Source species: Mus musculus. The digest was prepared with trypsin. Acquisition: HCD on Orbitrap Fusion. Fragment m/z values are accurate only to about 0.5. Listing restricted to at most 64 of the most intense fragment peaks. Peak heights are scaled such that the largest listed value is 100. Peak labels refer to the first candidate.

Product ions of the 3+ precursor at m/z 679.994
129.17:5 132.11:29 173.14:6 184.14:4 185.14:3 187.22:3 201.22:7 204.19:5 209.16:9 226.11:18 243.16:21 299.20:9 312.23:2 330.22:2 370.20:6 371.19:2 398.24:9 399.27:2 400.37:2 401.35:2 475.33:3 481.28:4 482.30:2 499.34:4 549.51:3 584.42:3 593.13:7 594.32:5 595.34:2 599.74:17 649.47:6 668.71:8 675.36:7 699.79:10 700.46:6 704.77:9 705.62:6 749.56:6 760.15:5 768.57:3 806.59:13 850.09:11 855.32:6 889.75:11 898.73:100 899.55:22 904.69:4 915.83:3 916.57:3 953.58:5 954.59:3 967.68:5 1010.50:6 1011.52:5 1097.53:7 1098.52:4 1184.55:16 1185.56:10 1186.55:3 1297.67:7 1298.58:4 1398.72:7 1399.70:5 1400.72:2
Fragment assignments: 898.73 -> y17++; 243.16 -> b2; 226.11 -> b2-NH3; 599.74 -> y17+++; 1184.55 -> y11; 806.59 -> y15++; 889.75 -> y17-H2O++; 850.09 -> y16++; 699.79 -> y13++; 1185.56 -> y11 isotope; 1097.53 -> y10; 1398.72 -> y13; 1297.67 -> y12; 675.36 -> y6; 749.56 -> y14++; 649.47 -> y12++; 204.19 -> y2; 129.17 -> y1-H2O; 1399.70 -> y13 isotope; 1298.58 -> y12 isotope; 1098.52 -> y10 isotope; 475.33 -> y4; 187.22 -> y2-NH3; 549.51 -> y10++; 312.23 -> a3
Putative peptide: NQPSNVTLSSGFMAERDGK
Confidence: 0.99
Modified residues: none
Elemental formula: C84H136N26O31S
Calculated mass: 2036.9586 Da
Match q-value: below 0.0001
Species: Mus musculus
Neutral mass: 2036.960 Da
Stretches of unproven order: N1-Q2, S10-M13, A14-E15, R16-D17, G18-K19